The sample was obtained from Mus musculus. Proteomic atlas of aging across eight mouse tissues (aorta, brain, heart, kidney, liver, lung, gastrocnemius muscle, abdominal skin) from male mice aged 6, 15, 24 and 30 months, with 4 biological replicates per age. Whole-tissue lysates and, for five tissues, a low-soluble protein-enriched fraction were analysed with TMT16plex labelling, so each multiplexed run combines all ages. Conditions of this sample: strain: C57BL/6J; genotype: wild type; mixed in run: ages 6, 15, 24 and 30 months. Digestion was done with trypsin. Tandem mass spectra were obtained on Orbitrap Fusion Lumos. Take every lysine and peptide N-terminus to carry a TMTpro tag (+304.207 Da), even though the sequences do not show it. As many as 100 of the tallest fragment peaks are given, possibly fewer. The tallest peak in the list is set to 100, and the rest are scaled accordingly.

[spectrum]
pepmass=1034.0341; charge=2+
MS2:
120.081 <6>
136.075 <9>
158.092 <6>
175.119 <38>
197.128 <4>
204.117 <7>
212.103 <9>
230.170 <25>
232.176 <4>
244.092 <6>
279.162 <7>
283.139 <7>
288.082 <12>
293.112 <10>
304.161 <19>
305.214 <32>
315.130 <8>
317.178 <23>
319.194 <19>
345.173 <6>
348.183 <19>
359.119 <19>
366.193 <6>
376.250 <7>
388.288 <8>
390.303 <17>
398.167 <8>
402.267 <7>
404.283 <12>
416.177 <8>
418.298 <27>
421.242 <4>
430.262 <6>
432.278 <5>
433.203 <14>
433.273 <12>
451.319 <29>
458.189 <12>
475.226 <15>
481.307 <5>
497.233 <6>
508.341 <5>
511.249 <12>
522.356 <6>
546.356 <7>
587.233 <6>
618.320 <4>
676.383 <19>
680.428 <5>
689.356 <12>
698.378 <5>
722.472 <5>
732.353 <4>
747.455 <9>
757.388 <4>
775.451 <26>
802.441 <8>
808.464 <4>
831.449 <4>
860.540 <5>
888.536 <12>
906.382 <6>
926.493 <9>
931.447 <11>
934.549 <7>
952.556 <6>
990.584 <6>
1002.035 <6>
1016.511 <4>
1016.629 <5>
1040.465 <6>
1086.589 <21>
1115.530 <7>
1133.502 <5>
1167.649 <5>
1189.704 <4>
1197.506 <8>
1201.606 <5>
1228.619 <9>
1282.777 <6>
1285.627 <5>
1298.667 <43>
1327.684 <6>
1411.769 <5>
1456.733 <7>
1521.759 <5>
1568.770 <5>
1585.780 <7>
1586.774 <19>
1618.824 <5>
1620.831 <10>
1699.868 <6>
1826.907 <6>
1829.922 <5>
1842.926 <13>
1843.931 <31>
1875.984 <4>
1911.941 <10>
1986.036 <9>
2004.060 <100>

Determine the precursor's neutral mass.
2066.054 Da, where the mass equals 2 times (m/z − 1.00728).

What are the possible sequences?
IEEVLM(ox)TAQAVEEER
Posterior probability: 0.99

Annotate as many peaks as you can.
m/z 158.092: y1-17
m/z 175.119: y1
m/z 304.161: y2
m/z 305.214: tag ion
m/z 390.303: a1
m/z 416.177: y3-17
m/z 418.298: b1
m/z 433.203: y3
m/z 676.383: b3
m/z 732.353: y6
m/z 747.455: a4
m/z 775.451: b4
m/z 860.540: a5
m/z 888.536: b5
m/z 931.447: y8
m/z 1002.035: precursor-64(2+)
m/z 1115.530: y10-64
m/z 1228.619: y11-64
m/z 1327.684: y12-64
m/z 1456.733: y13-64

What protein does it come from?
Rho guanine nucleotide exchange factor 12 (Arhgef12, Q8R4H2), residues 526 to 540.

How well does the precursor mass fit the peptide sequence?
Expected m/z 1034.0336; deviation +0.5 ppm.